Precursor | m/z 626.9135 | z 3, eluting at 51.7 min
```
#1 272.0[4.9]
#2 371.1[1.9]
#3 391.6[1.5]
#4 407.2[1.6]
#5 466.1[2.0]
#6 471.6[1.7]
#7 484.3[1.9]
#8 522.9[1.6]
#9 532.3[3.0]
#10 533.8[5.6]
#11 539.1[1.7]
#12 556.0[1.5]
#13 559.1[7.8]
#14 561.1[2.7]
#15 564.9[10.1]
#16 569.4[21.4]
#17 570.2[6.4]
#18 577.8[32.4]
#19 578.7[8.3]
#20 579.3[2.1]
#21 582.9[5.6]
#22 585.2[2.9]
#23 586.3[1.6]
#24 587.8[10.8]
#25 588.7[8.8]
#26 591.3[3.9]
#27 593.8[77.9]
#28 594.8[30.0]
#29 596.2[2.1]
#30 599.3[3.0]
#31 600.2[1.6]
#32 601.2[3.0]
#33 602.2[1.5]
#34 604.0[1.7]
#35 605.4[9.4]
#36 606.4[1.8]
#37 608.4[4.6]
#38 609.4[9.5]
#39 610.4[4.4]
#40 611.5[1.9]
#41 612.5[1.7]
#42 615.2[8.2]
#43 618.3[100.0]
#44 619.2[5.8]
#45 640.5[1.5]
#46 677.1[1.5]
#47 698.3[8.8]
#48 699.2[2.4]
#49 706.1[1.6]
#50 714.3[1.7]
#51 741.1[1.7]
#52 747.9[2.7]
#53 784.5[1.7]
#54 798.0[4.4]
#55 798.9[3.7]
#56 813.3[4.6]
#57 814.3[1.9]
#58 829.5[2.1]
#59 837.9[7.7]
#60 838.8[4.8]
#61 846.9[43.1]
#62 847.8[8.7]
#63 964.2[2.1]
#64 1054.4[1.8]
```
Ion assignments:
- y7, 813.3
- y13^2, 747.9
- y15^2 +PT, 846.9
- b6, 599.3
- b10^2, 533.8
- b11^2 +D, 591.3
- y15-H3PO4^2, 798.0
- b5-H2O, 466.1
- y6 or y12^2, 698.3
- precursor-H3PO4^3, 593.8
- y7 13C, 814.3
Sequence: SVPTVDS[Phospho]GNEDDDSSFK
Reliability: firm, 98%
Mods: phosphorylation on S7
Elemental formula: C73H112N19O37P
Calculated mass: 1877.7204 Da
Precursor error: -0.9 ppm
Explained intensity: 30%
Bonds covered: 5 of 16
Protein match: Eukaryotic translation initiation factor 5B (Eif5b, Q05D44)
Precursor neutral mass: 1877.719 Da

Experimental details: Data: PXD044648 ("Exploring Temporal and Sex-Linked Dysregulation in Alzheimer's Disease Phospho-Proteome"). organism=Mus musculus. The peptides come from proteins digested with trypsin. The spectra come from LTQ Orbitrap Elite, and fragmentation was by CID. Expect fragment mass errors of up to 0.5 m/z.